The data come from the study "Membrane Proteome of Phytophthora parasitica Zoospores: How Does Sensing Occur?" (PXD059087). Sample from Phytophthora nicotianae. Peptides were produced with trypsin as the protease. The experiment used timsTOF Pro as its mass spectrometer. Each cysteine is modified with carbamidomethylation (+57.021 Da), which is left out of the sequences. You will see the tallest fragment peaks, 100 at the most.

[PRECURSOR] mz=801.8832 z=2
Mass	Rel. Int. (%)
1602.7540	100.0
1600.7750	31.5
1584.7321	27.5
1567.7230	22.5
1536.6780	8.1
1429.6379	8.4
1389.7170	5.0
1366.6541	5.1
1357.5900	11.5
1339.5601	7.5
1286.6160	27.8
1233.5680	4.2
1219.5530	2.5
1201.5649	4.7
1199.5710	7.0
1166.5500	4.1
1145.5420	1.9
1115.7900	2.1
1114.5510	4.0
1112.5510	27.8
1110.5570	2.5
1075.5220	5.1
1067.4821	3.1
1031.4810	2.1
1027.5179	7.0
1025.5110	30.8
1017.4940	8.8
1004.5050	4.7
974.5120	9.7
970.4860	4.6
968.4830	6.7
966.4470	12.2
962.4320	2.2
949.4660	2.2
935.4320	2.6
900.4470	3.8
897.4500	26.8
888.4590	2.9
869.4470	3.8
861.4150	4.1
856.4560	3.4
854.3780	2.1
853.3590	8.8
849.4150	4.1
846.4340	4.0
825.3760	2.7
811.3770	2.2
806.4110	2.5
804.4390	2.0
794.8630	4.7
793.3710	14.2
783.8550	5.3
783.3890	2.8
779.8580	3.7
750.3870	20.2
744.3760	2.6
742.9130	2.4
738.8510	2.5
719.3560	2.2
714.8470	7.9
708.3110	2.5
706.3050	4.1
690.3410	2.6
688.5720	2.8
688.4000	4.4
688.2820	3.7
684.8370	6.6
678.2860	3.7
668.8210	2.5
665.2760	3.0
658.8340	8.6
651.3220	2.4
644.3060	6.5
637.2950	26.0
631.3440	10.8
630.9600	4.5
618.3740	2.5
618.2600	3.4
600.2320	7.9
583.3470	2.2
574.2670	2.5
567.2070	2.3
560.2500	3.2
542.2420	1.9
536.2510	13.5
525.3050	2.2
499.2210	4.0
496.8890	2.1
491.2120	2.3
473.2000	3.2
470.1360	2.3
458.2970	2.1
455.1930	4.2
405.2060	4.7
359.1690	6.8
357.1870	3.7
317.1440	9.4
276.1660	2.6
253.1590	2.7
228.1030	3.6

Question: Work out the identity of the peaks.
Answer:
- 276.1660: y2 +TR
- 405.2060: y3 +E
- 536.2510: y4 +M
- 637.2950: y5 +T
- 750.3870: y6 +L
- 897.4500: y7 +F
- 968.4830: y8 +A
- 1025.5110: y9 +G
- 1112.5510: y10 +S
- 1199.5710: y11 +S
- 1286.6160: y12 +S
- 714.8470: y14²⁺ +AA
- 317.1440: b4
- 491.2120: b6 +SS
- 706.3050: b9 +SGA
- 853.3590: b10 +F
- 966.4470: b11 +L
- 1067.4821: b12 +T
- 473.2000: b6-H2O
- 688.2820: b9-H2O
- 825.3760: a10
- 793.3710: p-NH3²⁺

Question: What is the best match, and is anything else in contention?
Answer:
#1 SSAASSSGAFLTMETR (near certain, 99%)